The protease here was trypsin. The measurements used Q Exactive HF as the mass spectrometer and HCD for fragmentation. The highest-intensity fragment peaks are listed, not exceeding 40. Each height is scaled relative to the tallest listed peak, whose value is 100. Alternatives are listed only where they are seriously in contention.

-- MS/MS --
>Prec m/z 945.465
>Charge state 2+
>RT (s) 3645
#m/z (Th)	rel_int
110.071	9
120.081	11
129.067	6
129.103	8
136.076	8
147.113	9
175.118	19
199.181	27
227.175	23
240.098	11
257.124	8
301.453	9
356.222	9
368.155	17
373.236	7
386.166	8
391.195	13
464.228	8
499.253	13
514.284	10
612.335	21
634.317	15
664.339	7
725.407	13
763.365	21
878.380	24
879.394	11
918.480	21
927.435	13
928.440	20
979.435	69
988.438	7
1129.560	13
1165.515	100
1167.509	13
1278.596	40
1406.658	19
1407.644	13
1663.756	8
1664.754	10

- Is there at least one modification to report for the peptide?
  No modification to report.

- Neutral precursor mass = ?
  From (m/z − 1.00728) × 2 we get 1888.915 Da.

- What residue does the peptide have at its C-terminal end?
  Arginine [R].

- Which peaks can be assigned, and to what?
    175.118 y1
  391.195 y3
  634.317 y6
  763.365 y7
  878.380 y8
  979.435 y9
  1165.515 y10
  1278.596 y11
  1406.658 y12
  1663.756 y14
  227.175 b2
  356.222 b3
  612.335 b5
  199.181 a2
  257.124 internal QQ
  368.155 internal EQQ-H2O
  386.166 internal EQQ
  499.253 internal IEQQ
  1664.754 y14 13C

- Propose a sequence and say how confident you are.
  - LIEQQLWTDEGSVSER (prob. 0.99)

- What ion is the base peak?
  The peak at m/z 1165.515 belongs to y10, i.e. the last 10 residues (WTDEGSVSER), charge 1+.